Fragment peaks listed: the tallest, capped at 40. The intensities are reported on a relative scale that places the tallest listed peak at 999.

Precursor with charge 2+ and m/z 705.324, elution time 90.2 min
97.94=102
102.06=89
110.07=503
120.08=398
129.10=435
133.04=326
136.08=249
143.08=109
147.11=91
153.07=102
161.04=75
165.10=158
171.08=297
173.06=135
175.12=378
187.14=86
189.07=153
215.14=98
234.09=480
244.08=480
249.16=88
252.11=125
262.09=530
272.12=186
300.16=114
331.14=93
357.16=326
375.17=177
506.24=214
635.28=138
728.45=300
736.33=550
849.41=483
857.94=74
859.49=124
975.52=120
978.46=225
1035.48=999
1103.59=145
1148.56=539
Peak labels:
m/z 1035.48: y9
m/z 736.33: y6
m/z 1148.56: y10
m/z 262.09: b2
m/z 849.41: y7
m/z 244.08: b2-18
m/z 234.09: a2
m/z 175.12: y1
m/z 133.04: a1
m/z 357.16: b3-18
m/z 978.46: y8
m/z 506.24: y4
m/z 375.17: b3
m/z 635.28: y5
m/z 300.16: int. LGE
m/z 215.14: int. TL
m/z 102.06: imm E
m/z 187.14: int. TL-28
Leading candidate: C[+57.0215]TLGEITEAMER 0.99
Mods: carbamidomethylation on C1 | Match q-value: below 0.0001 | Protein match: methylmalonyl-CoA mutase (NEMVEDRAFT_v1g238314, A7RHJ6) | Protein positions: 607-618 | Species: Nematostella vectensis | Precursor neutral mass: 1408.633 Da

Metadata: The sample analysed here came from Nematostella vectensis. Proteins were cut into peptides with trypsin. The fragmentation method was HCD, and the measurements were made on Q Exactive.